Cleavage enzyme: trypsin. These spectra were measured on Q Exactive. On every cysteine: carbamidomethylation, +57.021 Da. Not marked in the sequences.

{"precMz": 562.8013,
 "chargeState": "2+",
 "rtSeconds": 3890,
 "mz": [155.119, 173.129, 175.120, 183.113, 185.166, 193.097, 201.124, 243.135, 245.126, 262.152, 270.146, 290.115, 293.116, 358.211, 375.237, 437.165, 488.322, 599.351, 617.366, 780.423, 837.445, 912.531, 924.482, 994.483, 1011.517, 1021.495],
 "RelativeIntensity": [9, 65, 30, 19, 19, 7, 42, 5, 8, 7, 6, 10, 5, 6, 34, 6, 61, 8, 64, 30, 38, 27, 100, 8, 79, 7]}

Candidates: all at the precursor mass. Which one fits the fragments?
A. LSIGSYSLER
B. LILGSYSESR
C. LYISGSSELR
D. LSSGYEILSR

Candidate D: LSSGYEILSR.

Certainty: almost certain, 99%
Explained peaks: 175.120 (y1), 262.152 (y2), 375.237 (y3), 488.322 (y4), 617.366 (y5), 780.423 (y6), 837.445 (y7), 924.482 (y8), 1011.517 (y9), 201.124 (b2), 245.126 (y2-NH3), 358.211 (y3-NH3), 599.351 (y5-H2O), 994.483 (y9-NH3), 183.113 (b2-H2O), 270.146 (b3-H2O), 173.129 (a2), 243.135 (int. EI), 293.116 (int. YE)